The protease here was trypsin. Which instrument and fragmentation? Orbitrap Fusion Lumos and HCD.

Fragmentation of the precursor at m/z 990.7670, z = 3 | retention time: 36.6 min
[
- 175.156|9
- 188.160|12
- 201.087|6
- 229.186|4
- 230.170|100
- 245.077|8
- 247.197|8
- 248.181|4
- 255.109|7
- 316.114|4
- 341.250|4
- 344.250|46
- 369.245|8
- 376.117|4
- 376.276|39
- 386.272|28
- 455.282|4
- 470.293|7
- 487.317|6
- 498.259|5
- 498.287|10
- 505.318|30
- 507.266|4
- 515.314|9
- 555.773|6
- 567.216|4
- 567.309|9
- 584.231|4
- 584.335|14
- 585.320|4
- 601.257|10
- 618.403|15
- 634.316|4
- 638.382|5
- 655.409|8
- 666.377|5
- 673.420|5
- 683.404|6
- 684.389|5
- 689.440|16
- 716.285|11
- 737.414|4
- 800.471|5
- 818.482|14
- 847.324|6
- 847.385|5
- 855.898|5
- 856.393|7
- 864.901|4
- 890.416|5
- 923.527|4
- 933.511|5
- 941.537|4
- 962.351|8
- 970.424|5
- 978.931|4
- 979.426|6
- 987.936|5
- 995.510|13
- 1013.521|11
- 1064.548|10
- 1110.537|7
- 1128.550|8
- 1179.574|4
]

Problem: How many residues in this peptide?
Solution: Peptide length = 21 residues.

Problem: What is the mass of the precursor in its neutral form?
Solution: Multiplying (m/z − 1.00728) by 3 gives a neutral mass of 2969.279 Da.

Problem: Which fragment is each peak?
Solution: 376.28 (y1), 505.32 (y2), 618.40 (y3), 689.44 (y4), 818.48 (y5), 933.51 (y6), 1064.55 (y7), 1179.57 (y8), 890.42 (y13++), 386.27 (b1), 515.31 (b2), 800.47 (y5-H2O), 498.29 (b2-NH3), 584.34 (b3-H3PO4), 683.40 (b4-H3PO4), 487.32 (a2), 316.11 (int(DEA)), 376.12 (int(EDM)), 230.17 (tag ion)

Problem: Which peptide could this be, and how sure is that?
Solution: [TMT6plex]-RES[Phospho]VAS[Phospho]GDDRAEEDMDEAIEK[TMT6plex]
Confidence in the match: 99%